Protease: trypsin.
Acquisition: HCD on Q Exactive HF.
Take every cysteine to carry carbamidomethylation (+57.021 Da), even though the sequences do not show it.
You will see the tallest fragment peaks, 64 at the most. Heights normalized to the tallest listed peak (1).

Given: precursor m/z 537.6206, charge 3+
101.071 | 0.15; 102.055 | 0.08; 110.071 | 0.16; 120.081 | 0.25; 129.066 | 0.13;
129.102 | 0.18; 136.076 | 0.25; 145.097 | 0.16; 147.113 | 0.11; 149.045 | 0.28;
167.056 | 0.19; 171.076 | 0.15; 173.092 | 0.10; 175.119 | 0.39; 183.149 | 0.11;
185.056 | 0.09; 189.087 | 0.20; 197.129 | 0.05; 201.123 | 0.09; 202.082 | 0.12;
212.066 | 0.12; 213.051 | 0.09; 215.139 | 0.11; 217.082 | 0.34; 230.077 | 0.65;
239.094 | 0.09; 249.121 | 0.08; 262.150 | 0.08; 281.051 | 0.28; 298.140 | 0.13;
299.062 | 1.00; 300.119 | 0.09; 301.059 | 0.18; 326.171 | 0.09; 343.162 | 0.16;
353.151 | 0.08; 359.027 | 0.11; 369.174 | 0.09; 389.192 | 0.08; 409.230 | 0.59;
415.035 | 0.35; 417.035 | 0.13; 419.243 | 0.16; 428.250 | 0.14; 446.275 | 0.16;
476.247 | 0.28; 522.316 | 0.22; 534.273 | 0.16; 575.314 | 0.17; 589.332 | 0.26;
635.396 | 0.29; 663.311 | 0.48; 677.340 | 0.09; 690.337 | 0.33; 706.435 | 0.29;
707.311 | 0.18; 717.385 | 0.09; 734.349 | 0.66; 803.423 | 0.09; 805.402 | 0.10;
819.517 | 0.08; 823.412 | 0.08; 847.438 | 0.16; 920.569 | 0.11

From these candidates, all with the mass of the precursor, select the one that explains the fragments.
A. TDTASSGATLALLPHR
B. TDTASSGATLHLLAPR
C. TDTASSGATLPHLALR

Choice A, TDTASSGATLALLPHR.

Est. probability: 0.99
Peak labels: y1 = 175.119, y3 = 409.230, y4 = 522.316, y5 = 635.396, y6 = 706.435, y7 = 819.517, y8 = 920.569, b2 = 217.082, b3-H2O = 300.119, a2 = 189.087, H immonium = 110.071
Likely also present: YGHSYVPLDEALSR (3+, m/z 536.27): y2 = 262.150, y4 = 446.275, y5 = 575.314, y6 = 690.337, b6 = 707.311, y7 = 803.423